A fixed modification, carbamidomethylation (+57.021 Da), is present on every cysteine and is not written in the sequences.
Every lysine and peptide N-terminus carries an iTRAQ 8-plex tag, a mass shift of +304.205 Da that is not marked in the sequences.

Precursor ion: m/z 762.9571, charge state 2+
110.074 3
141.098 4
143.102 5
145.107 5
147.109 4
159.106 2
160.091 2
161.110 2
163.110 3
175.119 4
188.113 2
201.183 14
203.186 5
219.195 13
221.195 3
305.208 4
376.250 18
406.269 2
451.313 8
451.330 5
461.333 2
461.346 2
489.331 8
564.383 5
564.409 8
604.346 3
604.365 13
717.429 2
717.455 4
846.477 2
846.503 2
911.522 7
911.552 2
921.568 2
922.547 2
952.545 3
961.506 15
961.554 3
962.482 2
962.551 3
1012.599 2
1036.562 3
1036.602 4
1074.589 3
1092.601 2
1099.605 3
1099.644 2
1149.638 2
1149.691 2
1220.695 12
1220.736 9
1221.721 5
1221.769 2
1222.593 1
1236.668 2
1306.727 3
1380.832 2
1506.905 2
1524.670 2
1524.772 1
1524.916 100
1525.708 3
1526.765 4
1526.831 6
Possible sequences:
#1 AIDLEDIK, near certain
Modifications: only the fixed ones
Calculated mass: 1523.9020 Da
Matched intensity: 50%
Marked peaks:
b1	376.250
y1	451.313
a2	461.333
b2	489.331
y2	564.409
b3	604.365
b4	717.455
b5	846.477
y5	921.568
b6	961.506
y6	1036.602
b7	1074.589
precursor	1524.916

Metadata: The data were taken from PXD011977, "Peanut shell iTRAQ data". The sample was prepared from Arachis hypogaea. Recorded for this sample: run type: fraction series; material: shell; extract: high-pH reversed-phase peptide fraction; itraq channels: mixed treatment conditions. Protein digestion was performed with trypsin. The measurements were made on TripleTOF 5600.